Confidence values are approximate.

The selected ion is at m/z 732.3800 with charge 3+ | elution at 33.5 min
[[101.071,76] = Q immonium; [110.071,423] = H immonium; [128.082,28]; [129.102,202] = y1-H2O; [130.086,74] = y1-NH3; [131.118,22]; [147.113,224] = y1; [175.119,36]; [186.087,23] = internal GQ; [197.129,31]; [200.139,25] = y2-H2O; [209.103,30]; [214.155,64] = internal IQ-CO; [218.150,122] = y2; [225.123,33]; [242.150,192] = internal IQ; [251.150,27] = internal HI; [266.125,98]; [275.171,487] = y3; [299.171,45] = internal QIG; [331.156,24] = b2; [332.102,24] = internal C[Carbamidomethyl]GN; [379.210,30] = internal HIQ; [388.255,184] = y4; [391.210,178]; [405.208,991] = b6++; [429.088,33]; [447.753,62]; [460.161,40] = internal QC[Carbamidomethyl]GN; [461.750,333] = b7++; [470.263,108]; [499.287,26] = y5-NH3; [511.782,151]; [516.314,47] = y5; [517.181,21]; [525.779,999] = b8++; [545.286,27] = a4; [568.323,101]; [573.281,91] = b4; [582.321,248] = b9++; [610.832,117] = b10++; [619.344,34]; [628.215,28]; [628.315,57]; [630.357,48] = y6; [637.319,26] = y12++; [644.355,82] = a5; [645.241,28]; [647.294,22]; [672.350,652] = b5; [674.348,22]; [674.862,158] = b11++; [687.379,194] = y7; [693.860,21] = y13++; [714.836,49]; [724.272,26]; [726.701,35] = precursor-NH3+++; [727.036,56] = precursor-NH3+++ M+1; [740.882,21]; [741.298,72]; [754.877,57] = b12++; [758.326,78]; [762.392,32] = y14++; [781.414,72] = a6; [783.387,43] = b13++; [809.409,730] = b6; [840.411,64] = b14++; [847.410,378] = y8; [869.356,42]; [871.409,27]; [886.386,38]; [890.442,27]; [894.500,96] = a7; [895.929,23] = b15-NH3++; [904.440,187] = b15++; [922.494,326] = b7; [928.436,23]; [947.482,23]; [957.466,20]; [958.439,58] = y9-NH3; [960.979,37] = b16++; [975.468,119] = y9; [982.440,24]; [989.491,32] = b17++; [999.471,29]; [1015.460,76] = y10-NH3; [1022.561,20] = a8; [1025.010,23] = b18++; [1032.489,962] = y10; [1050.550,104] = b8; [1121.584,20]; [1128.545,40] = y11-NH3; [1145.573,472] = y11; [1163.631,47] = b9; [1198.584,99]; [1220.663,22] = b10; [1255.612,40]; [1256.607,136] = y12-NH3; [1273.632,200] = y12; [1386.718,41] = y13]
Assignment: [Carbamyl]-MREIVHIQIGQC[Carbamidomethyl]GNQIGAK
Posterior probability: 99%
Modifications: carbamylation on the N-terminus and carbamidomethylation on C12 | Monoisotopic mass: 2194.1099 Da | Precursor mass error: +3.8 ppm | Cleavages seen: 16 of 18 | Protein match: Tubulin beta-1 chain (TUBB1, Q9H4B7) | Residues: 1-19 | Protein's organism: Homo sapiens

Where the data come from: The sample material stems from Homo sapiens. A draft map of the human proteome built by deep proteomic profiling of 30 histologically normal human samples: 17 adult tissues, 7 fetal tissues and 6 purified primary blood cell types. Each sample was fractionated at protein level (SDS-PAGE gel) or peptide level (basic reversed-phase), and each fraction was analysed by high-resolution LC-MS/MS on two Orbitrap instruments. Sample details: clinical group: histologically normal; time: adult; material: platelets; extract: SDS-PAGE gel protein fractionation; method: gel fractionation, LTQ Orbitrap Velos; fraction: 26. Proteolytic enzyme: trypsin. Fragment ions were generated by HCD.